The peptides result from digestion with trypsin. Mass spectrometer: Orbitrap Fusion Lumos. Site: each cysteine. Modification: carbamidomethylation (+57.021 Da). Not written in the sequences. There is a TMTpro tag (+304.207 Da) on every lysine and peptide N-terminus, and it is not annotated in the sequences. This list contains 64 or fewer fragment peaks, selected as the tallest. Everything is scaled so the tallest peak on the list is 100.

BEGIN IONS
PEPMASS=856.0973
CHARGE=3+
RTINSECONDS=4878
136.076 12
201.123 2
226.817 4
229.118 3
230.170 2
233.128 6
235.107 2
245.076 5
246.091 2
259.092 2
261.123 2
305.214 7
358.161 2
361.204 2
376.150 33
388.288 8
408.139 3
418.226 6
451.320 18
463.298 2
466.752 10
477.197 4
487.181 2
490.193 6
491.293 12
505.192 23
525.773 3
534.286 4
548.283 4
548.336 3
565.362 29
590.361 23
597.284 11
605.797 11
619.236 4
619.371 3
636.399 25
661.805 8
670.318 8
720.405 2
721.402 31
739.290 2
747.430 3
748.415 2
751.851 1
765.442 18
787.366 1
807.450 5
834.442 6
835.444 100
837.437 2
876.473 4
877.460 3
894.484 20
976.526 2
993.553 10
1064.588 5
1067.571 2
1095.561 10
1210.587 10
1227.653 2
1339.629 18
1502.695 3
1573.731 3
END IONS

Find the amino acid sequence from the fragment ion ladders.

The precursor has m/z 856.0973 and charge 3+, which gives a neutral mass of 2565.270 Da.

y series, read from the C-terminus, beginning at water plus a proton (19.018):
y1 451.320: +432.302 = K(+304.21)
y2 565.362: +114.042 = N
y3 636.399: +71.037 = A
y4 765.442: +129.043 = E
y5 894.484: +129.042 = E
y6 993.553: +99.069 = V
y7 1064.588: +71.035 = A
y8 1227.653: +163.065 = Y
The last y ion falls 1338.62 short of MH+, which corresponds to an unread stretch

Starting from a proton (1.007), the b series reads from the N-terminus:
b1 491.293: +490.286 = W with the terminal +304.21
b2 590.361: +99.068 = V
b3 721.402: +131.041 = M
b4 835.444: +114.042 = N
b6 1095.561: +260.117 = possibly L/I + M(+15.99), or P + Y (order not shown)
b7 1210.587: +115.026 = D
b8 1339.629: +129.042 = E
b9 1502.695: +163.066 = Y
b10 1573.731: +71.036 = A

Result: WVMN<260.117>DEYAVEEANK, incomplete where a mass is shown.

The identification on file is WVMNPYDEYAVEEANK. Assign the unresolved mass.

The gap of 260.117 is PY, calculated 260.116.
The peptide's calculated mass is 2565.271 Da.

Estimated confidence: 99%
Fragment annotation: {"136.08": "imm(Y)", "201.12": "int(VE-CO)", "229.12": "int(VE)", "233.13": "int(PY-CO)", "235.11": "int(YA)", "245.08": "int(DE)", "246.09": "int(MN)", "259.09": "int(EE)", "261.12": "int(PY)", "305.21": "whole tag", "358.16": "int(VEE)", "376.15": "int(PYD)", "408.14": "int(YDE)", "451.32": "y1+", "463.30": "a1+", "490.19": "int(NPYD)", "491.29": "b1+", "505.19": "int(PYDE)", "548.34": "y2-NH3+", "565.36": "y2+", "590.36": "b2+", "619.37": "y3-NH3+", "636.40": "y3+", "721.40": "b3+", "739.29": "int(PYDEYA)", "747.43": "y4-H2O+", "748.42": "y4-NH3+", "765.44": "y4+", "807.45": "a4+", "835.44": "b4+", "876.47": "y5-H2O+", "877.46": "y5-NH3+", "894.48": "y5+", "976.53": "y6-NH3+", "993.55": "y6+", "1064.59": "y7+", "1067.57": "a6+", "1095.56": "b6+", "1210.59": "b7+", "1227.65": "y8+", "1339.63": "b8+", "1502.70": "b9+", "1573.73": "b10+"}